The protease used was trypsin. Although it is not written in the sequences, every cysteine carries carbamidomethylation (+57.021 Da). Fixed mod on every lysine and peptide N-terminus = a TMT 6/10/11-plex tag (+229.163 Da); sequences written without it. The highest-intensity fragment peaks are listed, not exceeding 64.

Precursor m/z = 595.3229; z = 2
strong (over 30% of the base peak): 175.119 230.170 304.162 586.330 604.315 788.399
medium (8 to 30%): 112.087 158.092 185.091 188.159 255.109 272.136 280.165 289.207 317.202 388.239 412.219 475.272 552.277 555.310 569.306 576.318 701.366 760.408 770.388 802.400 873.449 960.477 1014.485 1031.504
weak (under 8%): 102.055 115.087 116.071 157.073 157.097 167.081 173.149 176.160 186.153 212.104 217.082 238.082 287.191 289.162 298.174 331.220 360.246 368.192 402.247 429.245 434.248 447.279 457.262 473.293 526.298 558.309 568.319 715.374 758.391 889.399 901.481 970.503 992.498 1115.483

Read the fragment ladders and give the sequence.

Precursor m/z 595.3229, charge 2+, neutral mass 1188.631 Da.

y ions read from the C-terminal end; the starting point is water plus a proton (19.018):
y1 175.119: +156.101 = R
y2 289.162: +114.043 = N
y3 402.247: +113.085 = L/I
y5 586.330: +184.083 = perhaps P + S (order unknown)
y6 715.374: +129.044 = E
y7 802.400: +87.026 = S
y8 873.449: +71.049 = A
What remains between the final y ion and the whole peptide (MH+)? 316.19 = S with the terminal +229.16

The b series is read from the N-terminus and starts from a proton (1.007):
b1 317.202: +316.195 = S with the terminal +229.16
b2 388.239: +71.037 = A
b3 475.272: +87.033 = S
b4 604.315: +129.043 = E
b5 701.366: +97.051 = P
b6 788.399: +87.033 = S
b7 901.481: +113.082 = L/I
Step from the final b ion to the whole peptide (MH+ - H2O): 270.15 = perhaps N + R (order unknown)

We match the spectrum to SASEPSLNR, calculated mass 1188.630 Da. These steps cannot tell L from I.

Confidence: very strong, 99%
Peak assignments: {"102.055": "immonium E", "112.087": "immonium R-NH3", "157.097": "internal-PS-CO", "158.092": "y1-NH3", "167.081": "internal-PS-H2O", "175.119": "y1", "185.091": "internal-PS", "217.082": "internal-SE", "230.170": "tag ion", "272.136": "y2-NH3", "280.165": "internal-PSL-H2O", "289.162": "y2", "289.207": "a1", "298.174": "internal-PSL", "317.202": "b1", "360.246": "a2", "388.239": "b2", "402.247": "y3", "412.219": "internal-PSLN", "447.279": "a3", "457.262": "b3-H2O", "475.272": "b3", "568.319": "y5-H2O", "569.306": "y5-NH3", "576.318": "a4", "586.330": "y5", "604.315": "b4", "701.366": "b5", "715.374": "y6", "760.408": "a6", "770.388": "b6-H2O", "788.399": "b6", "802.400": "y7", "873.449": "y8", "901.481": "b7"}